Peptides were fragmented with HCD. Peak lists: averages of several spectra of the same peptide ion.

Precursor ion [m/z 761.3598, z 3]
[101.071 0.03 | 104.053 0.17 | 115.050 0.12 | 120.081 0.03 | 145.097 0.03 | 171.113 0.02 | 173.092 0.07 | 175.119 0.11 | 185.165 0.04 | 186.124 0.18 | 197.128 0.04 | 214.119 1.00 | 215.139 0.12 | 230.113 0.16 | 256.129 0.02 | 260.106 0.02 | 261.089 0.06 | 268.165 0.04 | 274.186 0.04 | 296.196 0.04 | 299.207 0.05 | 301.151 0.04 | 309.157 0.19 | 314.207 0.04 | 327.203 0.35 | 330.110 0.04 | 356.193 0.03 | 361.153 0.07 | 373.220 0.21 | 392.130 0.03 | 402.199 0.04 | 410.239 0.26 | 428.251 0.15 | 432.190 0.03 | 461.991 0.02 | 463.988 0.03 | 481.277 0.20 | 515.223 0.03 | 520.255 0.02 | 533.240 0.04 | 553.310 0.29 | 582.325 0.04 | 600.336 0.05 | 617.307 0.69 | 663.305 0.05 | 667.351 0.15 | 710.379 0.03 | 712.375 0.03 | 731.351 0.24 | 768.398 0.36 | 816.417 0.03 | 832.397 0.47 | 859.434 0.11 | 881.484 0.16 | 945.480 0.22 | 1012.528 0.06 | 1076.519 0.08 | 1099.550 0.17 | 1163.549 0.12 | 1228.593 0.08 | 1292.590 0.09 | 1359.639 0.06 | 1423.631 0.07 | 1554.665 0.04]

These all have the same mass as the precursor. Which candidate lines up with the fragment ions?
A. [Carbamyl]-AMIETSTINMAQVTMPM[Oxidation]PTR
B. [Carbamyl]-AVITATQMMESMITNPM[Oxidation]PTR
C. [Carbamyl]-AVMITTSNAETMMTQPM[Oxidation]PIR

B
Totals of matched b and y ions: 7 for A, 19 for B and 3 for C.

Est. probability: 0.99
Ions assigned: [(214.119, "b2"), (617.307, "y5"), (832.397, "y7"), (768.398, "y7-64"), (327.203, "b3"), (553.310, "y5-64"), (410.239, "b4-18"), (731.351, "y6"), (945.480, "y8"), (373.220, "y3"), (481.277, "b5-18"), (309.157, "y5^2"), (186.124, "a2"), (104.053, "imm. M"), (1099.550, "y10-64"), (881.484, "y8-64"), (230.113, "internal TQ"), (667.351, "y6-64"), (428.251, "b4"), (215.139, "internal IT"), (1163.549, "y10"), (115.050, "b1"), (859.434, "b8"), (175.119, "y1"), (1292.590, "y11"), (1076.519, "y9"), (1228.593, "y11-64"), (361.153, "internal TQM"), (173.092, "internal TA"), (1423.631, "y12"), (261.089, "internal ME"), (1359.639, "y12-64"), (1012.528, "y9-64"), (299.207, "a3"), (600.336, "b6"), (582.325, "b6-18"), (314.207, "internal VIT"), (197.128, "internal IT-18"), (301.151, "internal ATQ"), (296.196, "internal VIT-18"), (1554.665, "y13"), (402.199, "internal TATQ"), (392.130, "internal MME"), (145.097, "internal TA-28"), (356.193, "y3-17"), (432.190, "internal ATQM"), (710.379, "b7-18"), (101.071, "imm. Q"), (520.255, "y4"), (260.106, "internal QM")]